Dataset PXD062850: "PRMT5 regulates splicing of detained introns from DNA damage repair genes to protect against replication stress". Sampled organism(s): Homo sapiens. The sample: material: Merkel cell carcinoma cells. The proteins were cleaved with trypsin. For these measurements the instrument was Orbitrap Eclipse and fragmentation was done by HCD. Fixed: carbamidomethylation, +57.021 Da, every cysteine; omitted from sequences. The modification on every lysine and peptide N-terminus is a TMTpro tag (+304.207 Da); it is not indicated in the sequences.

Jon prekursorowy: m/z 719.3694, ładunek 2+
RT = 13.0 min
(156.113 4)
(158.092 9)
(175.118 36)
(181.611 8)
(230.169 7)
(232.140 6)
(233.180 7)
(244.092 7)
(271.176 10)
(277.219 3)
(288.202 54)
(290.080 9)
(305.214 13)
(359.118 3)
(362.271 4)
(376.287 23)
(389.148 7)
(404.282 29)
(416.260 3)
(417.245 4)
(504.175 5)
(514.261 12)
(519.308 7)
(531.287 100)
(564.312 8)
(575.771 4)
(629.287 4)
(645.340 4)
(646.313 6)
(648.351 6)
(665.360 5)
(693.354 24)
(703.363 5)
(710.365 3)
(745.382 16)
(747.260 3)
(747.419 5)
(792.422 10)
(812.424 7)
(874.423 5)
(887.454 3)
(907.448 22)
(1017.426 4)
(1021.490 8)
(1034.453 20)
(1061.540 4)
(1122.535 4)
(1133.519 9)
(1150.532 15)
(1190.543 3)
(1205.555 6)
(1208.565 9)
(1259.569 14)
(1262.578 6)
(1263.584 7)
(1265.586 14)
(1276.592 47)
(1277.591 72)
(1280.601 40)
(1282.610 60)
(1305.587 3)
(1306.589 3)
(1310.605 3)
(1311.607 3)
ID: VCEVDNELR - 0.99
Mass error: -0.8 ppm
Matched intensity: 55%
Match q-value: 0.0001
Source protein: Deoxynucleoside triphosphate triphosphohydrolase SAMHD1 (SAMHD1, Q9Y3Z3)
Taxon: Homo sapiens
Observed mass: 1436.724 Da
Stretches of unproven order: none
Peak assignments: 158.092 y1-17, 175.118 y1, 244.092 internal-NE, 271.176 y2-17, 288.202 y2, 290.080 internal-CE, 305.214 intact tag, 359.118 internal-DNE, 376.287 a1, 389.148 internal-CEV, 404.282 b1, 417.245 y3, 504.175 internal-CEVD, 514.261 y4-17, 531.287 y4, 564.312 b2, 629.287 y5-17, 646.313 y5, 665.360 a3, 693.354 b3, 710.365 prec-18(2+), 745.382 y6, 792.422 b4, 874.423 y7, 907.448 b5, 1017.426 y8-17, 1021.490 b6, 1034.453 y8, 1122.535 a7, 1150.532 b7